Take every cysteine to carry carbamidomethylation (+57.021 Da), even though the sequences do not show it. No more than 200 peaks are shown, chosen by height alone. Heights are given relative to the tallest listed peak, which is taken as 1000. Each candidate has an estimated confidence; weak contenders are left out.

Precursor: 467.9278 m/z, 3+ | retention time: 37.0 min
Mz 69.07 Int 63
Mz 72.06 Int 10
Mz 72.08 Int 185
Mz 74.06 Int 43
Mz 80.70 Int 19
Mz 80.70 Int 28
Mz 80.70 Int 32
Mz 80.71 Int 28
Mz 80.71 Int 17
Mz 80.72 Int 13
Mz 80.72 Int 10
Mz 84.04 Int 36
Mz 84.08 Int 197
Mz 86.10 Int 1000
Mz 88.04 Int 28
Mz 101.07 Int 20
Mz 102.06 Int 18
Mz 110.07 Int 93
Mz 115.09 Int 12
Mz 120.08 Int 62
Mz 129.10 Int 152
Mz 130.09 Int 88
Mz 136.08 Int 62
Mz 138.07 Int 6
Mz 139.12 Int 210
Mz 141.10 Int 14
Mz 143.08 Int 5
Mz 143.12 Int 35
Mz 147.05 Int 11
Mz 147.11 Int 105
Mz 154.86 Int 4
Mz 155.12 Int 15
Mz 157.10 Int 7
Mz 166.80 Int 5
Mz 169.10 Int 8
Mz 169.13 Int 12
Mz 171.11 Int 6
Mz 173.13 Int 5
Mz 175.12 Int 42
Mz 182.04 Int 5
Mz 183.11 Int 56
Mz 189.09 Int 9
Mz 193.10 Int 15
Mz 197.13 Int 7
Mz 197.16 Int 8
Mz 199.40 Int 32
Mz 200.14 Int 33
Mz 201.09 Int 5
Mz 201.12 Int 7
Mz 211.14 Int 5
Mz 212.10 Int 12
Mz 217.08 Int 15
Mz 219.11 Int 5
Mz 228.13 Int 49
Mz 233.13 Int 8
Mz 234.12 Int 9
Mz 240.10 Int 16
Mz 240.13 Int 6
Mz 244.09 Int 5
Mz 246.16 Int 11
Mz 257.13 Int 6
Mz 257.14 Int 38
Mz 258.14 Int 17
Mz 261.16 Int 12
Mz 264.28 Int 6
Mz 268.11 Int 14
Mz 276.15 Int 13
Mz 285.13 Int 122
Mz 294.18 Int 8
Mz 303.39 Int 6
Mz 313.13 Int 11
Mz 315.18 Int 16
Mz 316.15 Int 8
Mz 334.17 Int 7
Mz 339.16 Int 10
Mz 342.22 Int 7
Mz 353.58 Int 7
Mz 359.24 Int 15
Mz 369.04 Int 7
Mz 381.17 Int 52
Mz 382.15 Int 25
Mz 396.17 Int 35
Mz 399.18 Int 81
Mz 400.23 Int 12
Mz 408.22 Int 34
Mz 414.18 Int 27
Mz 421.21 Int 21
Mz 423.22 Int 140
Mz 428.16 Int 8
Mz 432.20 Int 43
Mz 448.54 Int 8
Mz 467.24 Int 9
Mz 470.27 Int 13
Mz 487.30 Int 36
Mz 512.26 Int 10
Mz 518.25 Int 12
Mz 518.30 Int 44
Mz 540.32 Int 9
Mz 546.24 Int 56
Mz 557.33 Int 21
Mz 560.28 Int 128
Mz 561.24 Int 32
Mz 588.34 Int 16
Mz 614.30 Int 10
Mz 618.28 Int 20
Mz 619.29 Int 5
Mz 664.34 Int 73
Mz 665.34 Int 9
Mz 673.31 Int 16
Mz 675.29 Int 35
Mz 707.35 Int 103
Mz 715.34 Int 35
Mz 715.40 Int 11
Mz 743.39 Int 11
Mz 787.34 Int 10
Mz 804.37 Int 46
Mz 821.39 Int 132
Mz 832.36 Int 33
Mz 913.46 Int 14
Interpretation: KISEVADATQLAR (prob. 0.99)
Elemental formula: C59H104N18O21; Matched intensity: 38%; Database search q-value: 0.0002; Source protein: PHB domain-containing protein (A0A5K4F2M4); Protein positions: 244-256; Observed mass: 1400.762 Da; Order taken from the database: K1-V5, A6-D7
Fragment annotation: imm(L/I) (86.10), imm(K-NH3) (84.08), imm(V) (72.08), y8++ (423.22), imm(T) (74.06), y1+ (175.12), y4+ (487.30), imm(E-H2O) (84.04), imm(D) (88.04), b5+ (557.33), imm(Q) (101.07), imm(E) (102.06), y5+ (588.34), y3+ (359.24), y4-NH3+ (470.27), b7+ (743.39), y2+ (246.16), int. SEV (316.15)
Another precursor seems to contribute: INFHFEK (2+, m/z 467.74): y1+ (147.11), b2+ (228.13), y2+ (276.15), b4+ (512.26), y4+ (560.28), y5+ (707.35), y6+ (821.39)

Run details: The origin of the sample is Schistosoma mansoni. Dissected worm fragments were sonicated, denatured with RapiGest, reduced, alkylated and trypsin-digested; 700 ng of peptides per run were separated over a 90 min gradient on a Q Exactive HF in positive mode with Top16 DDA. The sample: material: esophageal fragment of adult worm; time: adult, 45 days after mouse infection. enzyme=trypsin. Instrument used: Q Exactive HF.